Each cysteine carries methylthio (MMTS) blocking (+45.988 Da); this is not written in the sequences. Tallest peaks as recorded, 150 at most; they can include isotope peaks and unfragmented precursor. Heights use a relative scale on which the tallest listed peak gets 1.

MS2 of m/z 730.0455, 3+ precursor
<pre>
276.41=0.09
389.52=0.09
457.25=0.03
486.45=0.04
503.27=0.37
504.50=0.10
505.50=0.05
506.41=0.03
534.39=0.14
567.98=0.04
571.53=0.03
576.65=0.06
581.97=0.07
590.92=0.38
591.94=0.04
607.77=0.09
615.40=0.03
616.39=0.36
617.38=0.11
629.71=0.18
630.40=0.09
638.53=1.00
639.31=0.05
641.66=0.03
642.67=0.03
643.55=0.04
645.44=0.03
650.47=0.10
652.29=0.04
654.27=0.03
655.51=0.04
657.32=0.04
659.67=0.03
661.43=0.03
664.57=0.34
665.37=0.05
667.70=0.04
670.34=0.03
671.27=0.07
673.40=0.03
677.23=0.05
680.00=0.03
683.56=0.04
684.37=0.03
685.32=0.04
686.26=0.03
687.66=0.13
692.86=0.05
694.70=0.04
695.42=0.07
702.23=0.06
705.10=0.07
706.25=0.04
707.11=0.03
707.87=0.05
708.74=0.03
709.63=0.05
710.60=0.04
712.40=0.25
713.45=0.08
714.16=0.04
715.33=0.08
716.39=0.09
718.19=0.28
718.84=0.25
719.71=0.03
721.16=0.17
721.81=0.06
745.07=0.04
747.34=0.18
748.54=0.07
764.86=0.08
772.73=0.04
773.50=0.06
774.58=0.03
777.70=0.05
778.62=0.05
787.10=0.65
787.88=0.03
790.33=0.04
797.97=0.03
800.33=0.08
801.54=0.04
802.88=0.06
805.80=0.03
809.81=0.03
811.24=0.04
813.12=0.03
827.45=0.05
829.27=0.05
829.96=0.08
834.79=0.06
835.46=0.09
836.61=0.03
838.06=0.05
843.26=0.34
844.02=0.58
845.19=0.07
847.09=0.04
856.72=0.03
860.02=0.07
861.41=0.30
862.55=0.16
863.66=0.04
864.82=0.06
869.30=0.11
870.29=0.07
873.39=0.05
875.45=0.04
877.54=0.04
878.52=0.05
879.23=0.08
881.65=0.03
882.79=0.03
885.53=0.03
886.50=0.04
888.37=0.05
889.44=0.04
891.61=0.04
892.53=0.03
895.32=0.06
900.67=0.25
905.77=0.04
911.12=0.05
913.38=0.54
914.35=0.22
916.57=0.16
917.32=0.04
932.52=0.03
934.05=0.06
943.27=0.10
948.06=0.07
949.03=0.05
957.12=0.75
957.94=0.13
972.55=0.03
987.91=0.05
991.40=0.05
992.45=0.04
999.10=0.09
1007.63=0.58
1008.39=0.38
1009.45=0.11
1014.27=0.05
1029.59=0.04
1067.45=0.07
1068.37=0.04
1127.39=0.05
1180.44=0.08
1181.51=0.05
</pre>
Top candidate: GIHSFEELPGLFNMLNITR
Estimated confidence: high, 99%
Modified residues: none
Chemical formula: C99H154N26O28S
Theoretical neutral mass: 2187.1147 Da
Precursor error: +0.0 ppm
Matched intensity: 49%
Cleavages seen: 12 of 18
Protein match: Ras suppressor protein 1 (BEMITA_LOCUS13128, A0A9P0FA87)
Residues: 25-43
Protein's organism: Bemisia tabaci
Order not fixed by the main ion series: G1-E6, P9-G10
Fragment matches:
503.27,y4
616.39,y5 +L
747.34,y6 +M
861.41,y7 +N
638.53,y11++
671.27,b6
800.33,b7 +E
913.38,b8 +L
1067.45,b10 +PG
534.39,b10++
1180.44,b11 +L
590.92,b11++
664.57,b12++ +F
721.16,b13++ +N
787.10,b14++ +M
843.26,b15++ +L
900.67,b16++ +N
957.12,b17++ +I
1007.63,b18++ +T
712.40,b13-H2O++
617.38,y5 isotope
748.54,y6 isotope
862.55,y7 isotope
914.35,b8 isotope
1068.37,b10 isotope
1181.51,b11 isotope

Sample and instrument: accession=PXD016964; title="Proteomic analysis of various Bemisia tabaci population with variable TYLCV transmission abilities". Species sampled: Bemisia tabaci. Experimental condition: material: whole adult insects; medium: cotton seedlings. Digestion: trypsin. Recorded on LTQ Orbitrap Velos. Low-resolution MS/MS; allow 0.5 m/z on fragment masses.